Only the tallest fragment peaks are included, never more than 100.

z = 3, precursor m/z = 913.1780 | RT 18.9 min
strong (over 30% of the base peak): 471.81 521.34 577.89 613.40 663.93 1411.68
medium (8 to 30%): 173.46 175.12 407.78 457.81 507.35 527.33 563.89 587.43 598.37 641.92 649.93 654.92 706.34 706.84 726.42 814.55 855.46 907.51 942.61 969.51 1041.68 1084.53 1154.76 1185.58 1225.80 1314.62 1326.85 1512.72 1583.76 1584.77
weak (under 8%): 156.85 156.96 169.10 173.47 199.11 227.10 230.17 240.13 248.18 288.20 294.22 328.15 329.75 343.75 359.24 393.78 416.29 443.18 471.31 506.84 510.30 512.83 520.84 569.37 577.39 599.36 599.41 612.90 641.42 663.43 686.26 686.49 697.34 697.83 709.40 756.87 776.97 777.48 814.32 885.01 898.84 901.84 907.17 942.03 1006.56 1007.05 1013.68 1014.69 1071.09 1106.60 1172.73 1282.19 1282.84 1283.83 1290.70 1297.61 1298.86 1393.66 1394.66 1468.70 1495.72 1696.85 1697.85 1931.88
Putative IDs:
1. [TMT6plex]-K[TMT6plex]VQQVLATPETDNEQAPAALR | 0.99
Modified residues: a TMT 6/10/11-plex tag on the N-terminus and a TMT 6/10/11-plex tag on K1
Molecular formula: C113[13C]8H203N31[15N]2O38
Precursor mass error: -2.0 ppm
Intensity explained: 83%
Bonds covered: 19 of 20
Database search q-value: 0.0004
Source protein: Glutathione synthetase (CTHT_0023990, G0S540)
Position in protein: 330-350
Organism: Chaetomium thermophilum
Precursor neutral mass: 2736.512 Da
Stretches of unproven order: P17-A18
Ions assigned:
- b7²⁺, 613.40
- b6²⁺, 577.89
- b5²⁺, 521.34
- y13, 1411.68
- b4²⁺, 471.81
- b8²⁺, 663.93
- y5, 527.33
- y9, 969.51
- precursor-NH3³⁺, 907.51
- y11, 1185.58
- y7, 726.42
- b3²⁺, 407.78
- b8, 1326.85
- b5, 1041.68
- y6, 598.37
- y14, 1512.72
- b7, 1225.80
- b4, 942.61
- y13²⁺ M+1, 706.84
- y15 M+1, 1584.77
- y10, 1084.53
- b6, 1154.76
- y13²⁺, 706.34
- b8-H2O²⁺, 654.92
- y15, 1583.76
- b3, 814.55
- y1, 175.12
- y8, 855.46
- b1, 587.43
- y12, 1314.62
- cleaved tag, 230.17
- PE internal, 227.10
- precursor-H2O³⁺, 907.17
- b12²⁺, 885.01
- TP internal, 199.11
- y16 M+1, 1697.85
- y13-NH3, 1394.66
- PETD internal, 443.18
- TPE internal, 328.15
- y5-NH3, 510.30
- b2²⁺, 343.75
- b2, 686.49
- b14²⁺ M+1, 1007.05
- y13-NH3²⁺, 697.83
- y14²⁺, 756.87
- b10²⁺ M+1, 777.48
- y13-H2O²⁺, 697.34
- y16, 1696.85
- y13-H2O, 1393.66
- y7-NH3, 709.40
- PETDNE internal, 686.26
- y3, 359.24
- b1²⁺, 294.22
- b14²⁺, 1006.56
- b6-NH3²⁺, 569.37
- a5 M+1, 1014.69
- b13²⁺, 942.03
- b5-NH3²⁺, 512.83
- a5, 1013.68
- AP internal, 169.10
- b10²⁺, 776.97
- APA internal, 240.13
- a8, 1298.86
- y2, 288.20

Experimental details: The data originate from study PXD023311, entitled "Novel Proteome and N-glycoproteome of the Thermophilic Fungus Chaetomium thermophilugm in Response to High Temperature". The sample analysed here came from Thermochaetoides thermophila. Sample conditions: strain: CGMCC 3.17990; material: mycelium; medium: CCM medium; time: 3 days growth; temperature: 30, 50 and 55 °C mixed in one TMT set; fraction: 2. The proteins were cleaved with trypsin. Setup: Q Exactive Plus, HCD.